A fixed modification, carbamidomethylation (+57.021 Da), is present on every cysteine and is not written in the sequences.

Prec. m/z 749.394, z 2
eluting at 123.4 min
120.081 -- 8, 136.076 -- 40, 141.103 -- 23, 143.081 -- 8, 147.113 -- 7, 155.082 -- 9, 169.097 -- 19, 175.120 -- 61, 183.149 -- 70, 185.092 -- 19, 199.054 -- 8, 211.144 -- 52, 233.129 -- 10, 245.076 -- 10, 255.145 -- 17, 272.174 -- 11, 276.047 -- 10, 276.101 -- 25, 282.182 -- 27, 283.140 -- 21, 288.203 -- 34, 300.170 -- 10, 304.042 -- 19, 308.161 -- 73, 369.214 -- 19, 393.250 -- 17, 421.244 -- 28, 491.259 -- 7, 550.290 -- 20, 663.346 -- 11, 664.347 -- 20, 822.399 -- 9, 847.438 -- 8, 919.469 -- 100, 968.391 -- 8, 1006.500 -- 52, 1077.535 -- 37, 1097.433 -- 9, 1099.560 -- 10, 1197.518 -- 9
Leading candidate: (pyro)-QVPLASPSSMSAALR
Chance of being right: 0.99
PTMs: cyclisation to pyroglutamate on the N-terminus; Chemical formula: C64H108N18O21S; Calculated monoisotopic mass: 1496.7657 Da; Intensity explained: 62%; Bonds covered: 6 of 14; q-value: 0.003; From protein: Double C2-like domain-containing protein (DOC2A, A0ABI7ZUF9); Organism: Felis catus; Order taken from the database: Q1-P3, P7-A13
Marked peaks: 143.081 internal AA; 175.120 y1; 183.149 internal PL-CO; 185.092 internal SP; 211.144 internal PL; 282.182 internal PLA; 288.203 y2; 308.161 b3; 369.214 internal PLAS; 393.250 a4; 421.244 b4; 919.469 y9; 1006.500 y10; 1077.535 y11

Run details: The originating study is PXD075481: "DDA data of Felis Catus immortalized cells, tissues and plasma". This one is from Felis catus. Tissue homogenized in 8 M urea, reduced (TCEP), alkylated (iodoacetamide), trypsin digested, C18 cleaned; nanoLC DDA on Q Exactive HF, mostly 4 h gradients, three replicate runs per tissue. Conditions of this sample: material: brain tissue; health: healthy. The proteins underwent trypsin digestion. The fragmentation method was HCD, and the measurements were made on Q Exactive HF.